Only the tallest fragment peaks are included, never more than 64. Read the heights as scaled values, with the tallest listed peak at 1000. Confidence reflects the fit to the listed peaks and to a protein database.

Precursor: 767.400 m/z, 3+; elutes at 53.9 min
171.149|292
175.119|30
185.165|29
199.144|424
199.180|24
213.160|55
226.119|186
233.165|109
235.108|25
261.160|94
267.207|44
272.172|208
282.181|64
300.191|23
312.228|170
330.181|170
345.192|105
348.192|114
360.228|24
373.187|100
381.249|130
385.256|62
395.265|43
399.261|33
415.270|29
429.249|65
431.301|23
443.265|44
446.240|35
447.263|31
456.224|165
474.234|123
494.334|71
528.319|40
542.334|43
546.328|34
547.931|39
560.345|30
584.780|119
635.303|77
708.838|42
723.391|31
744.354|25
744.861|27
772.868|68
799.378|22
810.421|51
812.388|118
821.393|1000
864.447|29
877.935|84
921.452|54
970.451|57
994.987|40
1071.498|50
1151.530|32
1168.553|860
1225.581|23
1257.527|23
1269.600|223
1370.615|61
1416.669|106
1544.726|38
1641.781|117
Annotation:
m/z 175.119: y1 +R
m/z 272.172: y2 +P
m/z 385.256: y3 +L
m/z 723.391: y6 +SNH
m/z 810.421: y7 +S
m/z 970.451: y8 +C(cam)
m/z 1071.498: y9 +T
m/z 1168.553: y10 +P
m/z 584.780: y10²⁺
m/z 1269.600: y11 +T
m/z 635.303: y11²⁺
m/z 1416.669: y12 +F
m/z 708.838: y12²⁺
m/z 744.354: y13²⁺ +A
m/z 1544.726: y14 +G
m/z 772.868: y14²⁺
m/z 1641.781: y15 +P
m/z 821.393: y15²⁺
m/z 877.935: y16²⁺ +L
m/z 921.452: y17²⁺ +S
m/z 994.987: y18²⁺ +F
m/z 199.144: b2 +VV
m/z 312.228: b3 +L
m/z 546.328: b5 +FS
m/z 1151.530: y10-NH3
m/z 812.388: y15-H2O²⁺
m/z 528.319: b5-H2O
m/z 171.149: a2
m/z 185.165: VL-CO internal
m/z 213.160: VL internal
m/z 226.119: PGA internal
m/z 233.165: LF-CO internal
m/z 235.108: FS internal
m/z 261.160: LF internal
m/z 330.181: LFS-H2O internal
m/z 348.192: LFS internal
m/z 360.228: VLF internal
m/z 373.187: PGAF internal
m/z 447.263: VLFS internal
m/z 474.234: PGAFT internal
m/z 744.861: y13²⁺ 13C
Match: VVLFSLPGAFTPTC(cam)SSNHLPR (0.99)
Calculated monoisotopic mass: 2299.1783 Da | Bond coverage: 17 of 20 | Organism: Synechocystis sp. | Neutral mass: 2299.178 Da | Order not shown by the fragments: S16-H18

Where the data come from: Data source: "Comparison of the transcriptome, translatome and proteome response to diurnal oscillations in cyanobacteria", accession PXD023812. The material is from Synechocystis sp. PCC 6803 substr. GT-I. Sample details: strain: PCC 6803 substrain GT-I; material: cells; medium: BG-11; setting: turbidostat photobioreactor, artificial day-night light regime, 7% CO2. Proteins were cut into peptides with trypsin. Instrument used: Q Exactive HF. Fragmentation used: HCD.